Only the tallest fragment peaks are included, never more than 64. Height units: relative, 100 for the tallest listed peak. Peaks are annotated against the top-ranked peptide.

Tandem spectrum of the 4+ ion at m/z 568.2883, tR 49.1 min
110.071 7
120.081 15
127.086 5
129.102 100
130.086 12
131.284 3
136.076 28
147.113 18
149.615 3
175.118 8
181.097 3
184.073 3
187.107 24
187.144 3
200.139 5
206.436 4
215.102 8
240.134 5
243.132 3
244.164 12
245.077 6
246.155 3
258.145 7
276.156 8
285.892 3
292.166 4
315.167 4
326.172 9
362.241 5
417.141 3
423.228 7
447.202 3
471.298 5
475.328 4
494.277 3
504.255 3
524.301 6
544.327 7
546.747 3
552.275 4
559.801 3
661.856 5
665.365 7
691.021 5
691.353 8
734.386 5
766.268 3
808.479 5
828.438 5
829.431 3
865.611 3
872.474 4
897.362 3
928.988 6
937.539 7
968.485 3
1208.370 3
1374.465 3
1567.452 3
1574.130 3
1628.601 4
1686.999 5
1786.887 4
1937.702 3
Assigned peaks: 147.113 = y1; 276.156 = y2; 423.228 = y3; 552.275 = y4; 200.139 = b2; 315.167 = b3; 129.102 = y1-H2O; 130.086 = y1-NH3; 258.145 = y2-H2O; 494.277 = LKDH internal; 110.071 = H immonium; 120.081 = F immonium; 136.076 = Y immonium
Suggested sequence: AKDVDEYKLKDHYLEFEK [good, 90%]
Modified residues: none; Precursor mass error: -1.1 ppm; Backbone bonds with an ion: 6 of 17; Source protein: PH and SEC7 domain-containing protein 3 (PSD3, Q9NYI0); Location: 961-978; Protein's organism: Homo sapiens; Neutral mass: 2269.124 Da; Order not shown by the fragments: A1-K2, V4-L14

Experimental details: Sample from Homo sapiens. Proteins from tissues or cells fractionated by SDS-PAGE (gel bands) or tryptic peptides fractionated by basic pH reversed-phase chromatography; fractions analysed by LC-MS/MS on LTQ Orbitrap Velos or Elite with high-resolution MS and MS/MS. Sample details: clinical group: histologically normal; time: adult; material: frontal cortex; extract: basic reversed-phase peptide fractionation; method: basic reversed-phase fractionation, LTQ Orbitrap Elite; fraction: 23. Digestion enzyme: trypsin. Fragmentation method: HCD.